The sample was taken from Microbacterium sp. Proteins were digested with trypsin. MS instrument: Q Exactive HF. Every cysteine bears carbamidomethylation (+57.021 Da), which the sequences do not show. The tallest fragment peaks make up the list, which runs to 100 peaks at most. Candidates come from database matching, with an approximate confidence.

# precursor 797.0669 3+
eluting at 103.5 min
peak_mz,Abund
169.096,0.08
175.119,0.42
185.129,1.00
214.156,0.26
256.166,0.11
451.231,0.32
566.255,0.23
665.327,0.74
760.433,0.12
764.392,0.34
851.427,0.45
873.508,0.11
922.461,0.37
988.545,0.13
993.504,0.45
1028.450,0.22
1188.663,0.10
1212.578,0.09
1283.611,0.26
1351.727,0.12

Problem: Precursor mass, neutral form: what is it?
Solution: 2388.179 Da, from (m/z − 1.00728) × 3.

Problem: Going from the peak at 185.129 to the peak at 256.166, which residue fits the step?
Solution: Gap 71.037: alanine (A), residue mass 71.037.

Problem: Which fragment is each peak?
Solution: 175.119 = y1 +R, 451.231 = y3 +FE, 566.255 = y4 +D, 665.327 = y5 +V, 764.392 = y6 +V, 851.427 = y7 +S, 922.461 = y8 +A, 993.504 = y9 +A, 185.129 = b2 +AL, 256.166 = b3 +A, 1283.611 = b12, 169.096 = internal-AP

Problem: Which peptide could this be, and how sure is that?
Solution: {"ALAPAFPHDAEYLAASVVDFER": "99%"}

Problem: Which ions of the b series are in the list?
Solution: b2, b3 and b12.

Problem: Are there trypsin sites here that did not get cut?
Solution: It has none.